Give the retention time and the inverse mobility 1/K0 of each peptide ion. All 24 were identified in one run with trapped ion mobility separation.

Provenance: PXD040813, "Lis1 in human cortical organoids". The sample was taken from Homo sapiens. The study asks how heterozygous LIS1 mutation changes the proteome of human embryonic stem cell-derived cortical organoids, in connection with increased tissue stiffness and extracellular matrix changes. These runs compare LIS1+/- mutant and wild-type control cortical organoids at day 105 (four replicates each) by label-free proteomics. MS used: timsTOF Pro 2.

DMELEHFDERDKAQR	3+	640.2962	25.0	0.850
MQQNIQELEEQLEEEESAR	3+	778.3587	62.8	0.970
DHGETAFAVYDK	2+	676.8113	28.8	0.923
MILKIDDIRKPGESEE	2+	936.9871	42.0	1.117
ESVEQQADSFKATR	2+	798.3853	23.2	0.985
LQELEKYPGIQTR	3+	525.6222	33.6	0.789
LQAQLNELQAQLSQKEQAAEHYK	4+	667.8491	52.6	0.849
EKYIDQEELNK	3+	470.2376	19.9	0.757
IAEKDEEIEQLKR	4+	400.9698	19.3	0.719
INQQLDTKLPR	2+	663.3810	24.4	0.982
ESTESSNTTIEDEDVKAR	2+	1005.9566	17.7	1.067
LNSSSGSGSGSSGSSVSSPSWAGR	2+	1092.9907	26.6	1.126
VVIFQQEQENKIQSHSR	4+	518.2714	24.7	0.796
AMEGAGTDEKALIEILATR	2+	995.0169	66.6	1.164
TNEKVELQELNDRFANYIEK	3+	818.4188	56.6	0.954
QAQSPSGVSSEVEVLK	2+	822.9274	40.0	1.019
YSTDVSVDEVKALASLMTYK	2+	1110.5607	80.7	1.215
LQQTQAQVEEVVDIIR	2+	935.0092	64.3	1.094
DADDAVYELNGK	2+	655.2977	36.3	0.900
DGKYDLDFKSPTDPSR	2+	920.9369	36.4	1.076
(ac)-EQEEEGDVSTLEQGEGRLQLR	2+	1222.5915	74.5	1.216
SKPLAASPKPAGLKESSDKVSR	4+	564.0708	15.2	0.872
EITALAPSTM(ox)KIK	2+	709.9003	29.2	1.009
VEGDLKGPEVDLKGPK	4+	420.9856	30.0	0.741